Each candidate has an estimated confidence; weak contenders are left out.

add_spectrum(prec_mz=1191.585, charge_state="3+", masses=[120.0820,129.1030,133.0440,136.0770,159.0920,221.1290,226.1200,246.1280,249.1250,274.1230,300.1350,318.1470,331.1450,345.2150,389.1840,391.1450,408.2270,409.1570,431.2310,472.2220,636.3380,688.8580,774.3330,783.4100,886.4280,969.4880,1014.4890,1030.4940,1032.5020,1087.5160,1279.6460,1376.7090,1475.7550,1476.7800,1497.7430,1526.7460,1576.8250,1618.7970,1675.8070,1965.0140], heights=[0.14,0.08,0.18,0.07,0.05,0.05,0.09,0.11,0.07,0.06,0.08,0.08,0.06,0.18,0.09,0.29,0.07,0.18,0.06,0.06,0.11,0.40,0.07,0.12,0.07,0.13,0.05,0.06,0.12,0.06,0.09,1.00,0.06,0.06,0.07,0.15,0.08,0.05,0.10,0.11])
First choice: FTC[Carbamidomethyl]LGPDLFEGDQKPQYTVPPNVWFGSFPTK
Confidence: probable
Modified residues: carbamidomethylation on C3 | Chemical formula: C168H238N38O47S | Calculated mass: 3571.7122 Da | Intensity explained: 77% | Backbone bonds with an ion: 11 of 30 | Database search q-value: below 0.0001 | Stretches of unproven order: F1-T2, L4-G5, P6-K14, P15-Y17, T18-V19, P21-V23, G26-F28, P29-K31
Assignments:
120.0820 imm(F)
129.1030 y1-H2O
133.0440 imm(C(cam))
136.0770 imm(Y)
159.0920 imm(W)
221.1290 a2
226.1200 PQ internal
246.1280 C[Carbamidomethyl]L-CO internal
249.1250 b2
274.1230 C[Carbamidomethyl]L internal
331.1450 C[Carbamidomethyl]LG internal
345.2150 y3
389.1840 PQY internal
391.1450 b3-H2O
408.2270 VPPN internal
409.1570 b3
636.3380 y6
688.8580 y12 2+
783.4100 y7
969.4880 y8
1279.6460 y11
1376.7090 y12
1497.7430 y26 2+
1576.8250 y14
1965.0140 y17

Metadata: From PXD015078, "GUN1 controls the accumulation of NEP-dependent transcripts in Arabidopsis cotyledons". Organism: Arabidopsis thaliana. Experimental condition: strain: Col-0; genotype: wild type; material: seedlings (cotyledons); treatment: lincomycin; time: 6 days after sowing; extract: soluble protein fraction. Digestion protease: trypsin. Mass spectrometer used: Q Exactive.